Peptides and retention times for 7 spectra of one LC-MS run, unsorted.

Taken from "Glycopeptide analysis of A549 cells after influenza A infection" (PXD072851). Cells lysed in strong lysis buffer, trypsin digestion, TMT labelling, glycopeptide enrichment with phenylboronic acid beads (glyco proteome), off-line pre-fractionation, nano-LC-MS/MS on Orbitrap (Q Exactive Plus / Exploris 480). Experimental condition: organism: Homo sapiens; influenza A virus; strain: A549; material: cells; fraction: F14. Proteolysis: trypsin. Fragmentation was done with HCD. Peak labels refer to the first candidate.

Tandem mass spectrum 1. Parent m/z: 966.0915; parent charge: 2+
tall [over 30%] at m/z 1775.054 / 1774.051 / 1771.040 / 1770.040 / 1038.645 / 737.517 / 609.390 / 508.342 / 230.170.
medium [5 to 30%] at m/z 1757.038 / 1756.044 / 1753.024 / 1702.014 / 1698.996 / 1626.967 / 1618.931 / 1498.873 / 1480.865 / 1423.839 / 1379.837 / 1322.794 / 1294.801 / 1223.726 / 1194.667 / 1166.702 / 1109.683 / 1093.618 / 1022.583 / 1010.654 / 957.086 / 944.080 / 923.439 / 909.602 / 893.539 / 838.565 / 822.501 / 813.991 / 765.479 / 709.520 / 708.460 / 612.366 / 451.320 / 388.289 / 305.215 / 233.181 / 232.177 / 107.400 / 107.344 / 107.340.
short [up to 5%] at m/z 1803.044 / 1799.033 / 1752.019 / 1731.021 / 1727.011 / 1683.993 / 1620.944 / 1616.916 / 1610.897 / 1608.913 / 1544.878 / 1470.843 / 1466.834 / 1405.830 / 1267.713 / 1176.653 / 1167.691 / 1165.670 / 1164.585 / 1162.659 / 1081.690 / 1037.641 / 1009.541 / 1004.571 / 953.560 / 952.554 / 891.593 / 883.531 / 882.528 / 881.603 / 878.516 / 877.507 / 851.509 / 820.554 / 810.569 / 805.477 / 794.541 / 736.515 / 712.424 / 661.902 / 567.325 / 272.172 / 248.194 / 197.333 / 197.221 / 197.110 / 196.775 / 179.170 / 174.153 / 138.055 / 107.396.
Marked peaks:
305.22 → cleaved tag
451.32 → y_1
508.34 → y_2
609.39 → y_3
612.37 → b_7 2+
661.90 → b_8 2+
708.46 → y_4
709.52 → a_1
712.42 → b_9 2+
737.52 → b_1
765.48 → y_5
805.48 → y_6-NH3
810.57 → a_2
820.55 → b_2-H2O
822.50 → y_6
838.57 → b_2
881.60 → a_3
891.59 → b_3-H2O
893.54 → y_7
909.60 → b_3
957.09 → precursor-H2O 2+
1004.57 → y_8-H2O
1010.65 → a_4
1022.58 → y_8
1038.65 → b_4
1081.69 → a_5
1093.62 → y_9
1109.68 → b_5
1166.70 → b_6
1176.65 → y_10-H2O
1194.67 → y_10
1223.73 → b_7
1294.80 → a_8
1322.79 → b_8
1405.83 → b_9-H2O
1423.84 → b_9
1480.87 → b_10
Rank 1: (+304.21)-K(+304.21)TAEAGGVTGK(+304.21)
Match probability: 0.99
Lower-ranked matches: none close
tR = 30.6 min

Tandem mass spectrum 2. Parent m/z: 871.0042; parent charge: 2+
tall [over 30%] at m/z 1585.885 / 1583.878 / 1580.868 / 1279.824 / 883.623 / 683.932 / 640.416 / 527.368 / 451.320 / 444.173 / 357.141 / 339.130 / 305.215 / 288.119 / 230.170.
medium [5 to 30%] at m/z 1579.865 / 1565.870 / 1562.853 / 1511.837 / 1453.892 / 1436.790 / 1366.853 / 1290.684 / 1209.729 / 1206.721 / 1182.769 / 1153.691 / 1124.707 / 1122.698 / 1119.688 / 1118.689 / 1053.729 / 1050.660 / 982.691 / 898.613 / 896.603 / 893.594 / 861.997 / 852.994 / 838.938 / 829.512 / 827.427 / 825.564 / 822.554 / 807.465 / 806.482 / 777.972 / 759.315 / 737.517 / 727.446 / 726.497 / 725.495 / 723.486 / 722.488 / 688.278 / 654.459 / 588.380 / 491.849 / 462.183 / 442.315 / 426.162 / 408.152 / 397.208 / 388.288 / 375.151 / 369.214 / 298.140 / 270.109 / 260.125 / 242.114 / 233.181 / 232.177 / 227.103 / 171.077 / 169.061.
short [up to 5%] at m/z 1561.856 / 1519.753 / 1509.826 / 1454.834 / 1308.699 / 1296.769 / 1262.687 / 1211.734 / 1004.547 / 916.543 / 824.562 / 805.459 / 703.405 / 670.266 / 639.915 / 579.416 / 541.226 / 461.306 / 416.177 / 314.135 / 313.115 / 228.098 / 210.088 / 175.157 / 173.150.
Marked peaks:
169.06 → b_2-H2O
227.10 → internal PE
260.13 → a_3
270.11 → b_3-H2O
288.12 → b_3
298.14 → internal PEA
305.22 → cleaved tag
314.14 → internal SPE
357.14 → b_4-H2O
375.15 → b_4
397.21 → internal PEAV
444.17 → b_5-H2O
451.32 → y_1
462.18 → b_5
541.23 → b_6-H2O
640.42 → y_6 2+
670.27 → b_7-H2O
683.93 → y_7 2+
688.28 → b_7
727.45 → y_8 2+
759.32 → b_8
777.97 → y_9 2+
806.48 → y_10 2+
829.51 → internal PEAVK(+304.21)
862.00 → precursor-H2O 2+
883.62 → y_2
982.69 → y_3
1053.73 → y_4
1182.77 → y_5
1262.69 → a_10
1279.82 → y_6
1290.68 → b_10
1366.85 → y_7
1453.89 → y_8
Rank 1: (+42.01)-SGTSSPEAVK(+304.21)K(+304.21)
Match probability: 0.99
Lower-ranked matches: none close
tR = 31.1 min

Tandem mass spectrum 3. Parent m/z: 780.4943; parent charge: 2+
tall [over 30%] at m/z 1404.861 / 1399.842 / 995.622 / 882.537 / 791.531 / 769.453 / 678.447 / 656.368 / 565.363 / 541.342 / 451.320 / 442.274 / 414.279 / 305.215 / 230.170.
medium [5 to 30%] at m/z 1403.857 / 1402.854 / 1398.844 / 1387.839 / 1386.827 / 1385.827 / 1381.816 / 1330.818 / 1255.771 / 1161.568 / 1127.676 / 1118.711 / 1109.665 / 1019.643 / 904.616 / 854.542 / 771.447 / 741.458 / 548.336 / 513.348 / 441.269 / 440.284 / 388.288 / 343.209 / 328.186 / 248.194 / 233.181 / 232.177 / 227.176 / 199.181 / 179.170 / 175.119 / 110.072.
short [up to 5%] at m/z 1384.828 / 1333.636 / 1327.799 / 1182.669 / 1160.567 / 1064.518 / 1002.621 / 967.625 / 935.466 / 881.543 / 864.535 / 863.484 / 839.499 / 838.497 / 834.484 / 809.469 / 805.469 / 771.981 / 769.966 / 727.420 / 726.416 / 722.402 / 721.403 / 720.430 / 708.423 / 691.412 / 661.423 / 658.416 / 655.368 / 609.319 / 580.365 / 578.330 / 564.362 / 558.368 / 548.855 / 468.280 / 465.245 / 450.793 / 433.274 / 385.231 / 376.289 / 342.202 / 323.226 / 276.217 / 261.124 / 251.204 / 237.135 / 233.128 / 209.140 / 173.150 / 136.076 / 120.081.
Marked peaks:
110.07 → H immonium
199.18 → internal LL-CO
227.18 → internal LL
305.22 → cleaved tag
328.19 → internal VDL
342.20 → internal DLL
385.23 → b_4 2+
414.28 → a_1
441.27 → internal VDLL
442.27 → b_1
451.32 → y_1
513.35 → a_2
541.34 → b_2
548.34 → y_2-NH3
565.36 → y_2
656.37 → b_3
661.42 → y_3-NH3
678.45 → y_3
741.46 → a_4
769.45 → b_4
771.98 → precursor-NH3 2+
791.53 → y_4
854.54 → a_5
864.54 → b_5-H2O
882.54 → b_5
904.62 → y_5
967.63 → a_6
995.62 → b_6
1002.62 → y_6-NH3
1019.64 → y_6
1109.67 → b_7
1118.71 → y_7
Rank 1: (+304.21)-HVDLLINK(+304.21)
Match probability: 0.99
Lower-ranked matches: none close
tR = 66.9 min

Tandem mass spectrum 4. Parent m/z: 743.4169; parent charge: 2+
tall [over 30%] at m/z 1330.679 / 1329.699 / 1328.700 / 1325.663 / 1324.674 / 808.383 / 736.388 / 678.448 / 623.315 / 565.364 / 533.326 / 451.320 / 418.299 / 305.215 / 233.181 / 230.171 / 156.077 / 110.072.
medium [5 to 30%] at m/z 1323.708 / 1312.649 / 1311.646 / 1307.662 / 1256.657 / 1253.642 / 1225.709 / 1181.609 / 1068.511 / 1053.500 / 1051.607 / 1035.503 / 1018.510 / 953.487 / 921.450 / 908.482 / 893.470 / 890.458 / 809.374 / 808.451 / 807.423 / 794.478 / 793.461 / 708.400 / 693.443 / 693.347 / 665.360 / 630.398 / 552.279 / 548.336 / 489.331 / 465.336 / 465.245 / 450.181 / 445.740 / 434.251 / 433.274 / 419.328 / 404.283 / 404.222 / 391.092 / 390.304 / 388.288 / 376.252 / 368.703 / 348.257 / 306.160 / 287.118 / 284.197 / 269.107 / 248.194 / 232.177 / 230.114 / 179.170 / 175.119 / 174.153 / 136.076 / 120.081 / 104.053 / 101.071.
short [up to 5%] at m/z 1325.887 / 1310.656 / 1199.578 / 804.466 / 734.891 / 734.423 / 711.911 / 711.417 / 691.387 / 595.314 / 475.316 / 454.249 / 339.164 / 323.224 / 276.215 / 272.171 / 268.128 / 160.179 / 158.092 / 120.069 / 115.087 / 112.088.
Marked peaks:
305.22 → cleaved tag
390.30 → a_1
391.09 → internal DC(+57.02)D
418.30 → b_1
451.32 → y_1
533.33 → b_2
548.34 → y_2-NH3
565.36 → y_2
665.36 → a_3
678.45 → y_3
693.35 → b_3
734.42 → precursor-H2O 2+
734.89 → precursor-NH3 2+
793.46 → y_4
808.38 → b_4
893.47 → a_5
921.45 → b_5
953.49 → y_5
1035.50 → b_6
1068.51 → y_6
Rank 1: (+304.21)-LDC(+57.02)DINK(+304.21)
Match probability: 0.99
Lower-ranked matches: none close
tR = 48.9 min

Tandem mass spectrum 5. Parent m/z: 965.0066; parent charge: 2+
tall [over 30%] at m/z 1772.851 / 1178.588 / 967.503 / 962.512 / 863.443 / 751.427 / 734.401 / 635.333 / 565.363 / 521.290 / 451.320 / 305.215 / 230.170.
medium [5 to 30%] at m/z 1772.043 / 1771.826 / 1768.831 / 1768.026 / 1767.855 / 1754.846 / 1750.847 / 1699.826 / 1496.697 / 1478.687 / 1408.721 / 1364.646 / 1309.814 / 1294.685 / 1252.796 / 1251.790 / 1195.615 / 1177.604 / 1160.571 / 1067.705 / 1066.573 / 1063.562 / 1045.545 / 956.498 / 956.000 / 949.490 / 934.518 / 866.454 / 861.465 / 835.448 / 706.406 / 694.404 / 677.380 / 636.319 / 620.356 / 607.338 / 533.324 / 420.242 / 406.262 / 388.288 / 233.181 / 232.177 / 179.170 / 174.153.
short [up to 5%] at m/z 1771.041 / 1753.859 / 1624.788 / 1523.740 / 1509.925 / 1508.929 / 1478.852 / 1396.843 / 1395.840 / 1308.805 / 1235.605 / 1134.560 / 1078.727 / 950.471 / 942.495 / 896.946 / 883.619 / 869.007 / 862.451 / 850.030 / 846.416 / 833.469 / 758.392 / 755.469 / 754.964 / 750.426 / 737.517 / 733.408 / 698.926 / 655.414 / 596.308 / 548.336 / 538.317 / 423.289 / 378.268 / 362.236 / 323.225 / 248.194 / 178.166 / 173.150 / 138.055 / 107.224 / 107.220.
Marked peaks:
305.22 → cleaved tag
378.27 → a_1
406.26 → b_1
451.32 → y_1
521.29 → b_2
548.34 → y_2-NH3
565.36 → y_2
607.34 → a_3
635.33 → b_3
677.38 → y_3-NH3
694.40 → y_3
706.41 → a_4
734.40 → b_4
751.43 → y_4
835.45 → a_5
846.42 → b_5-NH3
863.44 → b_5
866.45 → y_5
934.52 → a_6
949.49 → y_6-H2O
950.47 → y_6-NH3
956.00 → precursor-H2O 2+
956.50 → precursor-NH3 2+
962.51 → b_6
967.50 → y_6
1045.55 → b_7-H2O
1063.56 → b_7
1066.57 → y_7
1160.57 → b_8-H2O
1177.60 → y_8-H2O
1178.59 → b_8
1195.62 → y_8
1235.61 → b_9
1294.69 → y_9
1364.65 → b_10
1408.72 → y_10
1478.69 → b_11
1523.74 → y_11
Rank 1: (+304.21)-TDNVEVTDGENK(+304.21)
Match probability: 0.99
Lower-ranked matches: none close
tR = 36.0 min

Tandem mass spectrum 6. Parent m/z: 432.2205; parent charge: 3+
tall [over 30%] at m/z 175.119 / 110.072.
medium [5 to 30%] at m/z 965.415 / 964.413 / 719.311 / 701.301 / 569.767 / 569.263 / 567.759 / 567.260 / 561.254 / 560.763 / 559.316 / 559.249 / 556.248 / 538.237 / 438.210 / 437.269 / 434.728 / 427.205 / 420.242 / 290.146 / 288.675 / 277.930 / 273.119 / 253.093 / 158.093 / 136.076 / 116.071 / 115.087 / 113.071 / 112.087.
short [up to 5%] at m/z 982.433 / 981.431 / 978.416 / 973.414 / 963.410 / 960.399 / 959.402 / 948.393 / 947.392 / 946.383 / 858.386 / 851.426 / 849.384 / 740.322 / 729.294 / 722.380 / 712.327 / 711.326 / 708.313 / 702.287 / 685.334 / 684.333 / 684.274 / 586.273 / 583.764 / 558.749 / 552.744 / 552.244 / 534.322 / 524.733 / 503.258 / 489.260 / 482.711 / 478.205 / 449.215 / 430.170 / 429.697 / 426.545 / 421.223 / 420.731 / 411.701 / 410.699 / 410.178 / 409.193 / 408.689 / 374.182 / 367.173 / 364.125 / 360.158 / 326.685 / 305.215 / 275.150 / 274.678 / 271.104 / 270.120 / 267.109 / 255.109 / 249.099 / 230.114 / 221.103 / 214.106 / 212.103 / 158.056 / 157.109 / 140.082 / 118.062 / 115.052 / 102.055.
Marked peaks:
102.06 → E immonium
110.07 → H immonium
112.09 → R-NH3 immonium
136.08 → Y immonium
157.11 → y_1-H2O
158.09 → y_1-NH3
175.12 → y_1
214.11 → y_3 2+
249.10 → internal EH-H2O
253.09 → internal HD
267.11 → internal EH
273.12 → y_2-NH3
288.68 → b_2 2+
290.15 → y_2
305.22 → cleaved tag
360.16 → y_5 2+
409.19 → y_3-H2O
410.18 → y_3-NH3
420.24 → b_1
426.55 → precursor-NH3 3+
427.21 → y_3
429.70 → y_6-NH3 2+
430.17 → internal YEH
434.73 → b_4 2+
438.21 → y_6 2+
449.22 → internal RYE
503.26 → b_5 2+
538.24 → y_4-H2O
556.25 → y_4
559.32 → b_2-NH3
586.27 → internal RYEH
701.30 → y_5-H2O
702.29 → y_5-NH3
719.31 → y_5
722.38 → b_3-NH3
851.43 → b_4-NH3
858.39 → y_6-NH3
Rank 1: (+304.21)-DRYEHDR
Match probability: 0.99
Lower-ranked matches: none close
tR = 13.0 min

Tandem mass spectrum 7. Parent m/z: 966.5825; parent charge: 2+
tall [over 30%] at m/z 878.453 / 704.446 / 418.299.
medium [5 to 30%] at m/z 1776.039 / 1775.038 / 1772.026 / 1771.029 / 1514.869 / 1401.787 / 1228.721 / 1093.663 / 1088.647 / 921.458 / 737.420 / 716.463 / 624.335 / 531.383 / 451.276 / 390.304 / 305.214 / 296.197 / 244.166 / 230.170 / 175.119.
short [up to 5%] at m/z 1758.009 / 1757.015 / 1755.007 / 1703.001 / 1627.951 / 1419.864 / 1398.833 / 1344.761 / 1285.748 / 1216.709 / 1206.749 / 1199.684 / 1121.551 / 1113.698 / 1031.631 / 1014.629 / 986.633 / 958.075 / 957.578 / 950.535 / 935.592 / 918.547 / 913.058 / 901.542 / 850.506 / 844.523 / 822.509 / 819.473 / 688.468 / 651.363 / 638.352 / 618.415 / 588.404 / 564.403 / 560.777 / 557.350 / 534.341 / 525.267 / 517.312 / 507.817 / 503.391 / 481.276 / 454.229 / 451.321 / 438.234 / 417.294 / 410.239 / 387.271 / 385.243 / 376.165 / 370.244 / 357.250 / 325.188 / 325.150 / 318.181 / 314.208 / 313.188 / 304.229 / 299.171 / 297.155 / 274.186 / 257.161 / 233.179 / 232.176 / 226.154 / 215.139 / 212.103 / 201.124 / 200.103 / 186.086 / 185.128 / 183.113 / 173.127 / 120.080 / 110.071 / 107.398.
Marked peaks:
120.08 → F immonium
175.12 → y_1
186.09 → internal GQ
257.16 → y_2-NH3
274.19 → y_2
299.17 → internal IGQ
305.21 → cleaved tag
318.18 → internal GLF
370.24 → y_3-NH3
387.27 → y_3
390.30 → a_1
410.24 → y_7 2+
418.30 → b_1
503.39 → a_2
517.31 → y_4-NH3
531.38 → b_2
534.34 → y_4
588.40 → b_3
688.47 → a_4
704.45 → y_6
716.46 → b_4
819.47 → y_7
844.52 → b_5
901.54 → b_6
918.55 → y_8
957.58 → precursor-H2O 2+
958.08 → precursor-NH3 2+
986.63 → a_7
1014.63 → b_7
1031.63 → y_9
1088.65 → y_10
1113.70 → b_8
1199.68 → y_11-NH3
1216.71 → y_11
1228.72 → b_9
1285.75 → b_10
1344.76 → y_12
1398.83 → b_11
1401.79 → y_13
1514.87 → y_14
Rank 1: (+304.21)-LIGQQGLVDGLFLVR
Match probability: 0.99
Lower-ranked matches: none close
tR = 116.4 min